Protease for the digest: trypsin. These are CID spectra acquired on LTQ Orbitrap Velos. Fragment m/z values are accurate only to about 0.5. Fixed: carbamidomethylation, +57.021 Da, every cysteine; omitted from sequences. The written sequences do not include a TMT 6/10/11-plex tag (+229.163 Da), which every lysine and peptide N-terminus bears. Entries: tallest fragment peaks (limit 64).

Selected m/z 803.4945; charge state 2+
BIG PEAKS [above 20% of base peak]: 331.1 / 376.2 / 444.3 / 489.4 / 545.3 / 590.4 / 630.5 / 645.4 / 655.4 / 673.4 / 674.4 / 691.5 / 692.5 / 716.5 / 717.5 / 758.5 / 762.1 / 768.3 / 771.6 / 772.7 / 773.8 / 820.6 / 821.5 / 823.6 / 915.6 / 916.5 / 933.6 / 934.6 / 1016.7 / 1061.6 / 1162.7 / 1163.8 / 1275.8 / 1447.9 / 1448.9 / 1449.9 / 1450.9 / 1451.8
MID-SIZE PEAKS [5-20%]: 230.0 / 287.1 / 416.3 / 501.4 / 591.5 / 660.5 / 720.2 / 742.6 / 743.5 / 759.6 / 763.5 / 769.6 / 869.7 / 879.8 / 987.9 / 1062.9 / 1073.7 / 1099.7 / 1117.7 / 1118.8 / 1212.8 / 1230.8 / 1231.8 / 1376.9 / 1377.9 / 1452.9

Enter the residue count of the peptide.
10 residues long.

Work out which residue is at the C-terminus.
Lysine, i.e. K.

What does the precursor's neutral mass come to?
The m/z less the proton mass (1.00728), all multiplied by 2, is 1604.974 Da.

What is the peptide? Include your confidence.
TITQLETTLK (prob. 0.99)

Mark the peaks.
376.2,y1+
489.4,y2+
590.4,y3+
691.5,y4+
820.6,y5+
933.6,y6+
1061.6,y7+
1162.7,y8+
1275.8,y9+
331.1,b1+
444.3,b2+
545.3,b3+
673.4,b4+
915.6,b6+
1016.7,b7+
1117.7,b8+
1230.8,b9+
655.4,b4-H2O+
1099.7,b8-H2O+
416.3,a2+
645.4,a4+
692.5,y4+ iso1
821.5,y5+ iso1
916.5,b6+ iso1
934.6,y6+ iso1
1163.8,y8+ iso1
1231.8,b9+ iso1

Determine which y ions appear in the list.
y1, y2, y3, y4, y5, y6, y7, y8 and y9.

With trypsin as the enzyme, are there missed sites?
Missed sites: 0.